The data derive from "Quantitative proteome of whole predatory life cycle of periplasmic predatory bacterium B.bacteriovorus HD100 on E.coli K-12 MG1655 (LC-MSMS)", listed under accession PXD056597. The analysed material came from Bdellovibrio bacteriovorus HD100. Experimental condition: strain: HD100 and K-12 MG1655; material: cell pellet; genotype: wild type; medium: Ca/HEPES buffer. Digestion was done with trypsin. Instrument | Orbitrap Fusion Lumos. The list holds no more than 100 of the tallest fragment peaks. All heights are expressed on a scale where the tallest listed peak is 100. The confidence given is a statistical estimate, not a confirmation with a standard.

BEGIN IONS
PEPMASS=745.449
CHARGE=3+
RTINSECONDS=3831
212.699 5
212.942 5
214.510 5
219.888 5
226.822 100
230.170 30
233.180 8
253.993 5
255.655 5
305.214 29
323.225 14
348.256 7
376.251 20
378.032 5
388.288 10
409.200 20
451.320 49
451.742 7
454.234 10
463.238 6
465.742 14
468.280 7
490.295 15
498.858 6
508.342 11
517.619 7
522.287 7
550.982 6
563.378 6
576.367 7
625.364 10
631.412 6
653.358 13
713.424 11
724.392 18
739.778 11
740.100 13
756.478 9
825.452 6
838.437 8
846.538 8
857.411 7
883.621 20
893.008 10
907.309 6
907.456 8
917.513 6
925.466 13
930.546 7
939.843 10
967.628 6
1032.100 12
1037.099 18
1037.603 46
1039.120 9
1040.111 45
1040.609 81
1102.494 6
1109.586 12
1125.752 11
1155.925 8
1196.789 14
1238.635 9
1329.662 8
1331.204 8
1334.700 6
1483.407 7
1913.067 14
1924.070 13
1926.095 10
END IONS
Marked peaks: [(451.320, "y1 +K[TMTpro]"), (883.621, "y2 +K[TMTpro]"), (498.858, "y3²⁺ +I"), (1125.752, "y4 +E"), (563.378, "y4²⁺"), (1196.789, "y5 +A"), (376.251, "b1 +[TMTpro]-A"), (490.295, "b2 +N"), (653.358, "b3 +Y"), (724.392, "b4 +A"), (838.437, "b5 +N"), (925.466, "b6 +S"), (1109.586, "b8 +IA"), (1238.635, "b9 +E"), (907.456, "b6-H2O"), (1334.700, "b10-NH3"), (348.256, "a1"), (625.364, "a3"), (739.778, "p-NH3³⁺"), (305.214, "intact tag")]
ID: [TMTpro]-ANYANSIAEIK[TMTpro]K[TMTpro]
Estimated probability: 99%
Molecular formula: C82[13C]21H171N19[15N]6O28
Share of listed intensity explained: 29%
Backbone bonds with an ion: 11 of 11
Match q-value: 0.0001